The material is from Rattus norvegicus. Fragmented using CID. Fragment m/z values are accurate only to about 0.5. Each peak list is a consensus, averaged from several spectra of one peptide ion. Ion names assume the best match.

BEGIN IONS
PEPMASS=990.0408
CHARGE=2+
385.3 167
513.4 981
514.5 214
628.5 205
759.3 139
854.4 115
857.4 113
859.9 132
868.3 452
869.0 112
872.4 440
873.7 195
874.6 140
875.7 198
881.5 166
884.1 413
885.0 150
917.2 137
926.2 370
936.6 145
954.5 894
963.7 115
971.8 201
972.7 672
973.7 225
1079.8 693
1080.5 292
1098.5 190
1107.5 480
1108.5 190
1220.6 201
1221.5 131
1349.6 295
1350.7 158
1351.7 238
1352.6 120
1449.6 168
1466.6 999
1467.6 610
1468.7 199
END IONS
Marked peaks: 513.4: y4, 514.5: y4 isotope, 628.5: y5, 759.3: y6, 854.4: y7-H2O, 868.3: b16^2, 872.4: y7, 881.5: b9, 884.1: y16^2, 917.2: b17^2, 1080.5: y9-H2O, 1098.5: y9, 1107.5: b11, 1108.5: b11 isotope, 1220.6: b12, 1221.5: b12 isotope, 1349.6: y11, 1350.7: y11 isotope, 1351.7: b13, 1352.6: b13 isotope, 1449.6: b14-NH3, 1466.6: b14, 1467.6: b14 isotope
First choice: IVTGGSDNHLILMDLRPK
How sure: 99%
Modified residues: none
Molecular formula: C86H147N25O26S
Matched intensity: 61%
Residues the ladder does not order: I1-V2, T3-D7, N8-H9, L15-R16